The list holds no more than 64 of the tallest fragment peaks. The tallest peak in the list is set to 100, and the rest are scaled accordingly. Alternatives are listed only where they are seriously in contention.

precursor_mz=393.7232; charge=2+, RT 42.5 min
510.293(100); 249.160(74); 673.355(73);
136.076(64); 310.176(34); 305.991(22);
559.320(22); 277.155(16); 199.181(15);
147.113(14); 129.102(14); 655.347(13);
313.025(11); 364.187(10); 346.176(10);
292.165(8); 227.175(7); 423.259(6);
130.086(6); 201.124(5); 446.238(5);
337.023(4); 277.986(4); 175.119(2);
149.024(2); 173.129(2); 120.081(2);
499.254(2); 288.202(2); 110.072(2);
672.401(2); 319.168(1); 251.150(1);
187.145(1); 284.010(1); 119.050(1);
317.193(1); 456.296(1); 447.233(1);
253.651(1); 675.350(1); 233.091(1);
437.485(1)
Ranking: {"IYSLYK": "about even, 50%", "LYSLYK": "about even, 50%"}
The sequence fits with Ile and with Leu.
Neutral mass: 785.432 Da
Fragment ions (top candidate):
129.10 → y1-H2O
130.09 → y1-NH3
136.08 → imm Y
147.11 → y1
173.13 → int. SL-CO
201.12 → int. SL
249.16 → a2
277.16 → b2
292.17 → y2-H2O
310.18 → y2
346.18 → b3-H2O
364.19 → b3
423.26 → y3
510.29 → y4
655.35 → y5-H2O
673.36 → y5

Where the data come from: The origin of the sample is Homo sapiens. Protease used: trypsin. Frag. method: HCD.